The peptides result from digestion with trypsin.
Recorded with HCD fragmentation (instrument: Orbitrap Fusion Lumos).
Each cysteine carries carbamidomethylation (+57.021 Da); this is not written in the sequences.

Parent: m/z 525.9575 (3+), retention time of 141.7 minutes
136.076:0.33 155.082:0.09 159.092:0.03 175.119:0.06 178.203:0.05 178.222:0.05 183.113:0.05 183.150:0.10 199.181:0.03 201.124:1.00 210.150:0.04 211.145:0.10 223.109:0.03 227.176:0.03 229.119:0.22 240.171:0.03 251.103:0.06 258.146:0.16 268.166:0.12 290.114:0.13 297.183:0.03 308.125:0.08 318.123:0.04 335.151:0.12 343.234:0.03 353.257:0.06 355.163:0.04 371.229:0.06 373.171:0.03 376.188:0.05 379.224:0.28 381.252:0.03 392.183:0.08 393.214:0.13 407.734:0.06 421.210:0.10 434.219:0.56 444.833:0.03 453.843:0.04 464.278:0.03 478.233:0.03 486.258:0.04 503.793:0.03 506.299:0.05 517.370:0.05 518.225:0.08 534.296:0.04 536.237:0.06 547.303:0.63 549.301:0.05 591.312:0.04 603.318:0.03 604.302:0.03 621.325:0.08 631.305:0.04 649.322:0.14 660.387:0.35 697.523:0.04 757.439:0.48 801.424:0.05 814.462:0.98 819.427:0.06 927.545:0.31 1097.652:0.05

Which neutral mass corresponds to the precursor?
That works out to 1574.851 Da: (m/z − 1.00728) × 3.

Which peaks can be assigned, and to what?
- 136.076: Imm-Y
- 155.082: int(GP)
- 175.119: y1
- 183.150: int(PL-CO)
- 199.181: int(LI-CO)
- 201.124: a2
- 211.145: int(PL)
- 223.109: int(YS-CO)
- 227.176: int(LI)
- 229.119: b2
- 251.103: int(YS)
- 258.146: int(SGL)
- 268.166: int(IGP)
- 290.114: int(YSG-H2O)
- 308.125: int(YSG)
- 318.123: y2-NH3
- 335.151: y2
- 371.229: int(SGLI)
- 379.224: y6^2+
- 381.252: int(LIGP)
- 392.183: b3
- 407.734: y7^2+
- 421.210: int(LYSG)
- 434.219: y3
- 464.278: y8^2+
- 518.225: b5-H2O
- 536.237: b5
- 547.303: y4
- 621.325: a6
- 631.305: b6-H2O
- 649.322: b6
- 660.387: y5
- 757.439: y6
- 814.462: y7
- 819.427: b8
- 927.545: y8
- 1097.652: y10

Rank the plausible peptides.
DLYSGLIGPLIVCR
Est. probability: 0.99

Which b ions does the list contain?
b2, b3, b5, b6 and b8.

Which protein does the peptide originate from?
Ceruloplasmin (CP, F7GFB4), residues 888 to 901; number of other genes with the same peptide: 1.

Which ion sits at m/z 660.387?
m/z 660.387 corresponds to y5, i.e. the last 5 residues (LIVCR), charge 1+.

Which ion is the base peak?
Assignment for m/z 201.124: a2, i.e. the first 2 residues (DL), charge 1+, minus CO.